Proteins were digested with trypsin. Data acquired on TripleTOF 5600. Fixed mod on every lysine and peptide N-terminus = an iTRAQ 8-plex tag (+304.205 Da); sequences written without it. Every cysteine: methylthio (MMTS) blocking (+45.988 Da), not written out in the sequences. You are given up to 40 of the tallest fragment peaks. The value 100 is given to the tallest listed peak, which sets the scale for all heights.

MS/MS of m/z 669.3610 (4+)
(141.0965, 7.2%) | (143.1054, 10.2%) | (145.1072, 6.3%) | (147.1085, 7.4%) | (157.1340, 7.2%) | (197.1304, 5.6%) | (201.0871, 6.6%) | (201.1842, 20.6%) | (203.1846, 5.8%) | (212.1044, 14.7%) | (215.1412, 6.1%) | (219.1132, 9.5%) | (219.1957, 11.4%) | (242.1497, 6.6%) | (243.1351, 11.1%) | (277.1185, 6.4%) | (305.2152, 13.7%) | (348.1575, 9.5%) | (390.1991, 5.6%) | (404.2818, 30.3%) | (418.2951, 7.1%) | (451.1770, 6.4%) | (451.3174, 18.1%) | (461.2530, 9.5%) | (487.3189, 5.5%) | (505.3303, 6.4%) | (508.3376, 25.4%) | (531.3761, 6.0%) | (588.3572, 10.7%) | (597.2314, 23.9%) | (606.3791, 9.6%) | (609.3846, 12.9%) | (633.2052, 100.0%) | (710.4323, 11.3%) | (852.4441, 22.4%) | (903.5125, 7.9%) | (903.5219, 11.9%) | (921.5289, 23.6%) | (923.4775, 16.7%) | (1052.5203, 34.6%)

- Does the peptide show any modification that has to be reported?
  No modification to report.

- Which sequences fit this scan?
  VTTMDAELEFAIQPNTTGK 0.99

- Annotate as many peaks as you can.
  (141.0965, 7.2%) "?" | (143.1054, 10.2%) "?" | (145.1072, 6.3%) "?" | (147.1085, 7.4%) "?" | (157.1340, 7.2%) "?" | (197.1304, 5.6%) "?" | (201.0871, 6.6%) "AE internal" | (201.1842, 20.6%) "?" | (203.1846, 5.8%) "?" | (212.1044, 14.7%) "PN internal" | (215.1412, 6.1%) "?" | (219.1132, 9.5%) "FA internal" | (219.1957, 11.4%) "?" | (242.1497, 6.6%) "IQ internal" | (243.1351, 11.1%) "EL internal" | (277.1185, 6.4%) "EF internal" | (305.2152, 13.7%) "?" | (348.1575, 9.5%) "EFA internal" | (390.1991, 5.6%) "LEF internal" | (404.2818, 30.3%) "b1" | (418.2951, 7.1%) "?" | (451.1770, 6.4%) "?" | (451.3174, 18.1%) "y1" | (461.2530, 9.5%) "?" | (487.3189, 5.5%) "b2-H2O" | (505.3303, 6.4%) "b2" | (508.3376, 25.4%) "y2" | (531.3761, 6.0%) "?" | (588.3572, 10.7%) "b3-H2O" | (597.2314, 23.9%) "?" | (606.3791, 9.6%) "b3" | (609.3846, 12.9%) "y3" | (633.2052, 100.0%) "?" | (710.4323, 11.3%) "y4" | (852.4441, 22.4%) "b5" | (903.5125, 7.9%) "?" | (903.5219, 11.9%) "y6-H2O" | (921.5289, 23.6%) "y6" | (923.4775, 16.7%) "b6" | (1052.5203, 34.6%) "b7"

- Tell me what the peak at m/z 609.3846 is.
  The peak at m/z 609.3846 comes from y3, that is, the last 3 residues (TGK), charge 1+.

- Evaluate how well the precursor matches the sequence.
  The error is +0.2 ppm, given a calculated m/z of 669.3609.

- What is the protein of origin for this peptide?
  Moesin (MSN, P26038), residues 9 to 27 (other genes whose proteins hold it: 2).

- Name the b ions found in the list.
  b1, b2, b3, b5, b6 and b7.